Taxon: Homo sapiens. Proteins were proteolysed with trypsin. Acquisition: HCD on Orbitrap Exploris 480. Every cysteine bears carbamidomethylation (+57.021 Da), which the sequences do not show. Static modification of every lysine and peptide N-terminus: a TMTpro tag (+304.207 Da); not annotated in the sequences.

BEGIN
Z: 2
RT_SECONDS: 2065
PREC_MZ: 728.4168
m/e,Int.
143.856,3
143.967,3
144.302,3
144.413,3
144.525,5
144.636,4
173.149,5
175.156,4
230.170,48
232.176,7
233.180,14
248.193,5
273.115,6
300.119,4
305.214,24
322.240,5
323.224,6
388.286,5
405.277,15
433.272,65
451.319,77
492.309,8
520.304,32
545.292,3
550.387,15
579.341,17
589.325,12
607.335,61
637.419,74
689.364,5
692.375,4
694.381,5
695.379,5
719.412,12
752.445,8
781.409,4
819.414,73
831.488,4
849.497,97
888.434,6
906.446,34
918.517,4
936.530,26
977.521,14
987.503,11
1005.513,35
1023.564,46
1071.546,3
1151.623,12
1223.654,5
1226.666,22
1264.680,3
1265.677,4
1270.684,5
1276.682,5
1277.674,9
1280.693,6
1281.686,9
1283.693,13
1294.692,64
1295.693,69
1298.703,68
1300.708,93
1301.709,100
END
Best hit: QSSPDSVK, secure
Mods: only the fixed ones
Calculated monoisotopic mass: 1454.8226 Da
Precursor error: -2.4 ppm
Intensity explained: 55%
Protein match: Collagen alpha-3(VI) chain (COL6A3, P12111)
Position in protein: 1939-1946
Neutral mass: 1454.819 Da
Annotation: y5 (849.497); y1 (451.319); y3 (637.419); b5 (819.414); b1 (433.272); b3 (607.335); y7 (1023.564); b7 (1005.513); b6 (906.446); b2 (520.304); y6 (936.530); whole tag (305.214); a3 (579.341); y2 (550.387); a1 (405.277); a7 (977.521); b3-H2O (589.325); precursor-H2O++ (719.412); b7-H2O (987.503); y4 (752.445); a2 (492.309); b6-H2O (888.434); int SPD (300.119); y5-H2O (831.488); y6-H2O (918.517)